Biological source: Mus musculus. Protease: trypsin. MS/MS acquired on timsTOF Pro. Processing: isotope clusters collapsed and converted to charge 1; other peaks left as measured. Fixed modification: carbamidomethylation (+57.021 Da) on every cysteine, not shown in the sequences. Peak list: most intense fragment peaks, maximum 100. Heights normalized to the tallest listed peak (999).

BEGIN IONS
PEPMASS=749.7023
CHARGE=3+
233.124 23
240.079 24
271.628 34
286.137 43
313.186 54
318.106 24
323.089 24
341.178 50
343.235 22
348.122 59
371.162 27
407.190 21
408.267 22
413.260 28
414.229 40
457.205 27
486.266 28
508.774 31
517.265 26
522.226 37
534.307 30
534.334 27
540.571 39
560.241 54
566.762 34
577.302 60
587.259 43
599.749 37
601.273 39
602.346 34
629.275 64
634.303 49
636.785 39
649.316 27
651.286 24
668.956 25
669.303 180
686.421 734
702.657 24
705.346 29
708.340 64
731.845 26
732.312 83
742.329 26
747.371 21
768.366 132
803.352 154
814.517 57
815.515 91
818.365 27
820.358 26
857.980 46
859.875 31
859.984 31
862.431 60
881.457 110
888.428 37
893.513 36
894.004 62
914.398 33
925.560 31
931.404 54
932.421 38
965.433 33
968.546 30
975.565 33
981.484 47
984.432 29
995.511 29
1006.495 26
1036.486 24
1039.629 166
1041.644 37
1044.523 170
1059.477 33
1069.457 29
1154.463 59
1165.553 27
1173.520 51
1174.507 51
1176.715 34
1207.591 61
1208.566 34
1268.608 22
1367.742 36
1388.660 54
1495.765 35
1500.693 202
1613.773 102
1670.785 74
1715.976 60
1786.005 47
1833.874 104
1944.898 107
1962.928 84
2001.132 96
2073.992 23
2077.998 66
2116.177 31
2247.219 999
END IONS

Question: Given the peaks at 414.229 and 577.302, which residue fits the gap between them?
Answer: Gap: 163.073 | Match: tyrosine (Y) | Residue mass: 163.063

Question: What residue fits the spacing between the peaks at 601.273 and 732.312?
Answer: The spacing comes out at 131.039. That corresponds to methionine (M), residue mass 131.040.

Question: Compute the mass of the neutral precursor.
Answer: The neutral mass is 2246.085 Da, from (m/z − 1.00728) × 3.

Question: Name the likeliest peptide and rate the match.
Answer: {"TAIQYGIDIVNQQAMSDSHR": "99%"}

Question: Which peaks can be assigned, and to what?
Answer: 601.273 is y5+; 732.312 is y6+; 803.352 is y7+; 931.404 is y8+; 1059.477 is y9+; 1173.520 is y10+; 587.259 is y10++; 636.785 is y11++; 1500.693 is y13+; 1613.773 is y14+; 1670.785 is y15+; 1833.874 is y16+; 414.229 is b4+; 577.302 is b5+; 862.431 is b8+; 457.205 is y8-H2O++; 742.329 is y13-NH3++; 1944.898 is y17-NH3+